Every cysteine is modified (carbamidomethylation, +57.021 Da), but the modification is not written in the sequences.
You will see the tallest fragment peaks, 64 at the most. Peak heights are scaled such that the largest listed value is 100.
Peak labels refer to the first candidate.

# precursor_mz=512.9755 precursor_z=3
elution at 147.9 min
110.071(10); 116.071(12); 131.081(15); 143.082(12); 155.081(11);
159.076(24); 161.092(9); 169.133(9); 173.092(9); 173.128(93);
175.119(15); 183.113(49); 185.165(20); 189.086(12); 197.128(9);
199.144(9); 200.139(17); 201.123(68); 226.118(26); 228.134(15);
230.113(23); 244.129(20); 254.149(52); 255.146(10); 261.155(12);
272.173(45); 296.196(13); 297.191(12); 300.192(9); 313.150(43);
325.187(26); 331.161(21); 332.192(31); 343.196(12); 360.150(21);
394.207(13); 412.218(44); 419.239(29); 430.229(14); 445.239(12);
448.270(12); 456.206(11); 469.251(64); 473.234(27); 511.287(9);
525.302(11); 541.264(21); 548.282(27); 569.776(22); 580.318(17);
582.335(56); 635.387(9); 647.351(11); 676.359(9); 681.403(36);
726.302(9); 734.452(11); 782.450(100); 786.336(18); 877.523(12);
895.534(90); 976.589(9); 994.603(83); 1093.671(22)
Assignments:
mz,ion
110.07,imm(H)
131.08,y(3)++
143.08,AA internal
155.08,AT-H2O internal
159.08,SA internal
173.09,AT internal
173.13,a(2)
183.11,b(2)-H2O
199.14,VV internal
201.12,b(2)
230.11,SAA internal
244.13,y(3)-NH3
254.15,b(3)-H2O
261.16,y(3)
300.19,TVV internal
325.19,b(4)-H2O
331.16,SAAT internal
332.19,y(4)
343.20,b(4)
448.27,y(9)++
469.25,y(5)
525.30,b(6)-H2O
582.34,y(6)
681.40,y(7)
782.45,y(8)
877.52,y(9)-H2O
895.53,y(9)
976.59,y(10)-H2O
994.60,y(10)
1093.67,y(11)
Top hit: ISAATVVLTVLHAGGK
Confidence: 99%
PTMs: none; Chemical formula: C69H121N19O20; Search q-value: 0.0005; Measured neutral mass: 1535.905 Da; Order not shown by the fragments: I1-S2, G14-K16

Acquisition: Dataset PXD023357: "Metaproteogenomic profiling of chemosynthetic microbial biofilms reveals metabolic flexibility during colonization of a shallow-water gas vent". The sample: organism: microbial mat metagenome (Epsilon- and Gammaproteobacteria); material: filamentous microbial biofilm; setting: shallow-water marine gas vent, about 3 m depth; extract: total protein, Laemmli buffer and urea, in-gel trypsin digest; method: label-free nanoLC-MS/MS, C18, Q Exactive HF, data-dependent acquisition. Peptides were produced with trypsin as the protease.